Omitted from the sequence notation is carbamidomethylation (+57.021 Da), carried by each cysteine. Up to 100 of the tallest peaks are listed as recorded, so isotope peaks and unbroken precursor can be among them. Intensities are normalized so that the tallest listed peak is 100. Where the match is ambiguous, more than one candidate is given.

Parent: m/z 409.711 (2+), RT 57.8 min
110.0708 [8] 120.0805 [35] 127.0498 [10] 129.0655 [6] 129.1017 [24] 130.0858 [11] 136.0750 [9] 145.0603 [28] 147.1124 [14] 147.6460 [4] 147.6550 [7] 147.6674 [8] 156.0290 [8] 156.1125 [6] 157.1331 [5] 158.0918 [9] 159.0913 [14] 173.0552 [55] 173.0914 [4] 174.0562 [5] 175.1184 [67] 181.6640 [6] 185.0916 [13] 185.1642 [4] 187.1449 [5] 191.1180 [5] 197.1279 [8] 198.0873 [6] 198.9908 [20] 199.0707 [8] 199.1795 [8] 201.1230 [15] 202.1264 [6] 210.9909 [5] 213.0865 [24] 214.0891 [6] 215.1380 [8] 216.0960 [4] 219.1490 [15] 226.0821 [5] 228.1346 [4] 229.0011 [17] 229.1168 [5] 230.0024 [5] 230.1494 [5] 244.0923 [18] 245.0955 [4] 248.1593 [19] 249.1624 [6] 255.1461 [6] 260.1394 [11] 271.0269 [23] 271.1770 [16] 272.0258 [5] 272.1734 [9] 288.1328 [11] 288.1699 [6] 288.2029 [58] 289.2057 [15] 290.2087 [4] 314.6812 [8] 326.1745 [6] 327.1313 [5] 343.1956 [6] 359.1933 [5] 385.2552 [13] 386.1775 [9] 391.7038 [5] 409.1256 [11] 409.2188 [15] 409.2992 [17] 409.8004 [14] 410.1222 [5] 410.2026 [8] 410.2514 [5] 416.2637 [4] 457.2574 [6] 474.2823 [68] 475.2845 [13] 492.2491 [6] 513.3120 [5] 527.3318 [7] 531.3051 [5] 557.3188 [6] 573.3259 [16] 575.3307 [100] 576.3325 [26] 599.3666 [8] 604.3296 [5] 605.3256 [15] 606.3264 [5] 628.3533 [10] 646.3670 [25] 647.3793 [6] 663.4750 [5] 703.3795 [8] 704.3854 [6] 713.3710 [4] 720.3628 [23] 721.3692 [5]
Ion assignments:
m/z 175.1184: y1 +R
m/z 288.2029: y2 +L
m/z 474.2823: y3 +W
m/z 575.3307: y4 +T
m/z 288.1699: y4^2
m/z 646.3670: y5 +A
m/z 173.0552: b2 +DG
m/z 244.0923: b3 +A
m/z 158.0918: y1-17
m/z 271.1770: y2-17
m/z 457.2574: y3-17
m/z 557.3188: y4-18
m/z 628.3533: y5-18
m/z 314.6812: y5-18^2
m/z 343.1956: y6-18^2
m/z 226.0821: b3-18
m/z 327.1313: b4-18
m/z 145.0603: a2
m/z 216.0960: a3
m/z 129.0655: internal GA
m/z 173.0914: internal AT
m/z 260.1394: internal TW-28
m/z 288.1328: internal TW
m/z 159.0913: immonium W
m/z 245.0955: b3 iso1
m/z 289.2057: y2 iso1
m/z 290.2087: y2 iso2
m/z 475.2845: y3 iso1
m/z 576.3325: y4 iso1
Likeliest peptide: DGATWLR
Confidence: firm
Alternative assignments: none found
Chemical formula: C36H55N11O11
Explained intensity: 48%
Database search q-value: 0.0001
Taxon: Mycobacterium tuberculosis

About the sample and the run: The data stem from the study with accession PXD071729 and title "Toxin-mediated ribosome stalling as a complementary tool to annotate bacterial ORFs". Sample from Mycobacterium tuberculosis H37Rv. Proteins were subjected to digestion with trypsin. MS/MS acquired on Orbitrap Eclipse.